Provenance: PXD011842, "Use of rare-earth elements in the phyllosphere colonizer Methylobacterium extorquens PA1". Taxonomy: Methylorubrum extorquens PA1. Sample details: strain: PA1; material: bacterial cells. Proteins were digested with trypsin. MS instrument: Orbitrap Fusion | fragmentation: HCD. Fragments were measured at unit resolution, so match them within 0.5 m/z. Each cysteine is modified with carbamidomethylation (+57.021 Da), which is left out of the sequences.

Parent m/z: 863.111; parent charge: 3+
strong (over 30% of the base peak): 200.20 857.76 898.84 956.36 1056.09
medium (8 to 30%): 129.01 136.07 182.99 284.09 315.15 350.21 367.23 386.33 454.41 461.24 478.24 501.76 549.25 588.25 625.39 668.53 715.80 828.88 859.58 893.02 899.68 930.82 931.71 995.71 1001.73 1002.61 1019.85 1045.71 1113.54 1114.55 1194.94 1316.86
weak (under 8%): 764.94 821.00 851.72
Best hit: AQYDAGADPAVVLSDLAGFTHLVTR (high)
Molecular formula: C115H179N31O37 | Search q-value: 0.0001 | Taxon: Methylorubrum extorquens | Measured neutral mass: 2586.311 Da
Labelled peaks: 200.20 [b(2)]; 898.84 [y(17)²⁺]; 956.36 [y(18)²⁺]; 1194.94 [y(23)²⁺]; 1113.54 [y(22)²⁺]; 715.80 [y(13)²⁺]; 1316.86 [y(12)]; 549.25 [b(5)]; 625.39 [y(5)]; 930.82 [y(8)]; 461.24 [b(4)-NH3]; 136.07 [Imm-Y]; 588.25 [b(6)-H2O]; 1001.73 [y(9)]; 478.24 [b(4)]; 764.94 [y(14)²⁺]